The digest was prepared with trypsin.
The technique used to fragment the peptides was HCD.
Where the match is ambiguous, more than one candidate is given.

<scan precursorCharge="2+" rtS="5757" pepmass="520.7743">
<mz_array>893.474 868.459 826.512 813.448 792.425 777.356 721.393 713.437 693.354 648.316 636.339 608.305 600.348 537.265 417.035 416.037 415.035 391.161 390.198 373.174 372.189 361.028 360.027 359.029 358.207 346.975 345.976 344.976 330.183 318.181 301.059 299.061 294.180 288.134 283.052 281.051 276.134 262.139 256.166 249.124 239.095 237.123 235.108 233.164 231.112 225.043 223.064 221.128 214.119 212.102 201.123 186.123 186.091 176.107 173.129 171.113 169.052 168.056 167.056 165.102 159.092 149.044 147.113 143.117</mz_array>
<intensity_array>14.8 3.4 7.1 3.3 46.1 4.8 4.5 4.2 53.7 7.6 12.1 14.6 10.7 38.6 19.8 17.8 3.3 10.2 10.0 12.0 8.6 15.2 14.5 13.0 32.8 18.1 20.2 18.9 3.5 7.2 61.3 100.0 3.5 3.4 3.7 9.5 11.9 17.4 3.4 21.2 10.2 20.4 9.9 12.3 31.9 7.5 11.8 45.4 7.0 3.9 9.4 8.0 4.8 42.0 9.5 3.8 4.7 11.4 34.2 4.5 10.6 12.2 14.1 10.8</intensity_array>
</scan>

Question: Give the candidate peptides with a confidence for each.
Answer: FTVGVFQDK
Certainty: very high
Close rivals: none

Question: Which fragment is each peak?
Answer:
y1: 147.113
y2: 262.139
y3: 390.198
y4: 537.265
y5: 636.339
y6: 693.354
y7: 792.425
y8: 893.474
b2: 249.124
y3-H2O: 372.189
y3-NH3: 373.174
b2-H2O: 231.112
b3-H2O: 330.183
a2: 221.128
int VGV: 256.166
int FQD: 391.161

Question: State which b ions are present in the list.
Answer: b2.

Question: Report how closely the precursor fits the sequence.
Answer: m/z calculated: 520.7742. Resulting error: +0.2 ppm.